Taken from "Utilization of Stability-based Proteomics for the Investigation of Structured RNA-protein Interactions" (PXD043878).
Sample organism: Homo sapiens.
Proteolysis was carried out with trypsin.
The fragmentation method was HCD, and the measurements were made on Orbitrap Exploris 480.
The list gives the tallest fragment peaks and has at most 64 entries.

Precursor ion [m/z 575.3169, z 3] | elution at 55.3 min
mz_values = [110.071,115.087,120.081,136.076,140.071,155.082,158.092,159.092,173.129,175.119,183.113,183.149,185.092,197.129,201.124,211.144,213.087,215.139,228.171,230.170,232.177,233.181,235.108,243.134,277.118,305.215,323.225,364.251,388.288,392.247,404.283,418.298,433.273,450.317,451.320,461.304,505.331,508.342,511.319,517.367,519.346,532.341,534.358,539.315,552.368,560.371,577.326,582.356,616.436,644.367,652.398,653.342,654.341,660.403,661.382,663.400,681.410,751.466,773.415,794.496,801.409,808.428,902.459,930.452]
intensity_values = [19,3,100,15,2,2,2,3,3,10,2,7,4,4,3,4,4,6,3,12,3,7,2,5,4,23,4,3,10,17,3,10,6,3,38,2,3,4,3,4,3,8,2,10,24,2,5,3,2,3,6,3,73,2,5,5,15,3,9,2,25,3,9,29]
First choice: [TMTpro]-SFDFEIETK[TMTpro]
ID confidence: near certain
Other candidates: none
Modifications: a TMTpro tag on the N-terminus and a TMTpro tag on K9
Chemical formula: C67[13C]14H124N12[15N]4O24
Calculated mass: 1722.9325 Da
Error: -2.1 ppm
Explained intensity: 66%
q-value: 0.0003
Source protein: FACT complex subunit SSRP1 (SSRP1, Q08945)
Protein positions: 388-396
Measured neutral mass: 1722.929 Da
Marked peaks: 451.320 = y1, 552.368 = y2, 681.410 = y3, 794.496 = y4, 392.247 = b1, 539.315 = b2, 654.341 = b3, 801.409 = b4, 930.452 = b5, 534.358 = y2-H2O, 663.400 = y3-H2O, 364.251 = a1, 511.319 = a2, 773.415 = a4, 902.459 = a5, 215.139 = internal-EI-CO, 243.134 = internal-EI, 277.118 = internal-FE, 120.081 = immonium F, 305.215 = intact tag